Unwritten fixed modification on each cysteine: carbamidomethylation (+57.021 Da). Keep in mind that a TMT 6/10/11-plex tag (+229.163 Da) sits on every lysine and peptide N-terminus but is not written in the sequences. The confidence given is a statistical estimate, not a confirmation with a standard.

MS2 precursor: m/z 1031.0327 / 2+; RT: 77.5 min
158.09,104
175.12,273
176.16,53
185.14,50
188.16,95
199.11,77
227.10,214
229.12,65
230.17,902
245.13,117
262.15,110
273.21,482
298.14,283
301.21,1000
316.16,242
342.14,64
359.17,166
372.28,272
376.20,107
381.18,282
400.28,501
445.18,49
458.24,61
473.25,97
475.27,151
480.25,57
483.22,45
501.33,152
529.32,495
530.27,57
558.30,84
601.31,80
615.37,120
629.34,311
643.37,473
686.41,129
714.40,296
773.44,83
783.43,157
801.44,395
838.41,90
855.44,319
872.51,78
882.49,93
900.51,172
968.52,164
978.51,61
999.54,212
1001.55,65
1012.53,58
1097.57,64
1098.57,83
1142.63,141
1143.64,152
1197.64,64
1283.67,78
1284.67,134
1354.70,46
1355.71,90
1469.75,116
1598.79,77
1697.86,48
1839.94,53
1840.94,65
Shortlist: {"AVENASVEIPEAM(ox)VNSR": 0.99}
PTMs: oxidation on M13
Precursor error: +4.7 ppm
Intensity explained: 81%
Bonds covered: 12 of 16
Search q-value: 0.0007
Taxon: Desulfitobacterium hafniense
Observed mass: 2060.051 Da
Labelled peaks:
| m/z | ion |
|---|---|
| 158.09 | y1-NH3 |
| 175.12 | y1 |
| 199.11 | PE-CO internal |
| 227.10 | PE internal |
| 229.12 | VE internal |
| 230.17 | cleaved tag |
| 245.13 | y2-NH3 |
| 262.15 | y2 |
| 273.21 | a1 |
| 298.14 | PEA internal |
| 301.21 | b1 |
| 359.17 | y3-NH3 |
| 372.28 | a2 |
| 376.20 | y3 |
| 400.28 | b2 |
| 445.18 | PEAM(ox) internal |
| 458.24 | y4-NH3 |
| 475.27 | y4 |
| 501.33 | a3 |
| 529.32 | b3 |
| 558.30 | y5-CH4SO |
| 615.37 | a4 |
| 629.34 | y6-CH4SO |
| 643.37 | b4 |
| 686.41 | a5 |
| 714.40 | b5 |
| 773.44 | a6 |
| 783.43 | b6-H2O |
| 801.44 | b6 |
| 855.44 | y8-CH4SO |
| 872.51 | a7 |
| 882.49 | b7-H2O |
| 900.51 | b7 |
| 968.52 | y9-CH4SO |
| 1012.53 | b8-NH3 |
| 1097.57 | y10-CH4SO |
| 1098.57 | y10-CH4SO isotope |
| 1142.63 | b9 |
| 1143.64 | b9 isotope |
| 1283.67 | y12-CH4SO |
| 1354.70 | y13-CH4SO |

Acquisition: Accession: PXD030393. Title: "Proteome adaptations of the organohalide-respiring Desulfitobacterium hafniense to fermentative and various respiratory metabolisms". The sample under study is from Desulfitobacterium hafniense DCB-2. Digest: trypsin. How were the spectra acquired? On Orbitrap Fusion Lumos, using HCD.